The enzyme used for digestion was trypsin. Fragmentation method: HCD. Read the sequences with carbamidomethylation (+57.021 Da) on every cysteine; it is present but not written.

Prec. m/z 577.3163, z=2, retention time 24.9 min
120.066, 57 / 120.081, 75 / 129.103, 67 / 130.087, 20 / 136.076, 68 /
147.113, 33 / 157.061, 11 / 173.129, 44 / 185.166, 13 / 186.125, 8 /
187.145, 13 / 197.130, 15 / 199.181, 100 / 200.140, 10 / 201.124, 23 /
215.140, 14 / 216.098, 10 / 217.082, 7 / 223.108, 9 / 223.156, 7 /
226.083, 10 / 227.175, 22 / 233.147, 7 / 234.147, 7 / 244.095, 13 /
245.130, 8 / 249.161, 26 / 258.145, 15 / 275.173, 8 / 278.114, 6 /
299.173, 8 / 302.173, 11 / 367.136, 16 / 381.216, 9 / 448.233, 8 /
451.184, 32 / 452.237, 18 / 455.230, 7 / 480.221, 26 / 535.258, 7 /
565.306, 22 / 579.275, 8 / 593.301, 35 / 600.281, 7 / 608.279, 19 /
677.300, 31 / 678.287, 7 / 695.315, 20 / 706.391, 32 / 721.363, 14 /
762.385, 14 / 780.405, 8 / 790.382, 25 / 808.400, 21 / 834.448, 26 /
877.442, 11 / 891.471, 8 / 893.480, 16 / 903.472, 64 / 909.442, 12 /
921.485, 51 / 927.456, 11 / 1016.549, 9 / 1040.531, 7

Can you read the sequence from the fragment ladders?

The precursor at m/z 577.3163 with charge 2+ has a neutral mass of 1152.618 Da.

Start at 19.018 (water plus a proton) and follow the y series from the C-terminus:
y1 120.066: +101.048 = T
y2 233.147: +113.081 = L/I
y4 448.233: +215.086 = perhaps N + T, or Q + S (order unknown)
y(n) 927.456: +479.223 = unidentified residues
y(n) 1040.531: +113.075 = L/I
Whole peptide (MH+) minus the last y ion: 113.09 = L/I

b series (read from the N-terminus; start 1.007, a proton):
b2 227.175: +226.168 = possibly L/I + L/I
b(n) 593.301: +366.126 = unidentified residues
b(n) 706.391: +113.090 = L/I
b(n) 834.448: +128.057 = Q
b(n) 921.485: +87.037 = S
From the final b ion to the whole peptide (MH+ minus water): 214.13 = perhaps L/I + T (order unknown)

Combined: LL{366.126}LQSLT. These steps give only the mass of each gap. Read L as L or I.

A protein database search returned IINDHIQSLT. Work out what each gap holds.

366.126 Da is NDH, whose residues add up to 366.129.
Total: 1152.614 Da calculated, 1152.618 Da from the precursor.

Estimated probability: 0.99
Annotation:
120.066 → y1
233.147 → y2
448.233 → y4
927.456 → y8
1040.531 → y9
227.175 → b2
593.301 → b5
706.391 → b6
834.448 → b7
921.485 → b8
215.140 → y2-H2O
302.173 → y3-H2O
909.442 → y8-H2O
455.230 → y8-H2O++
903.472 → b8-H2O
452.237 → b8-H2O++
1016.549 → b9-H2O
199.181 → a2
565.306 → a5
893.480 → a8
367.136 → int NDH
480.221 → int INDH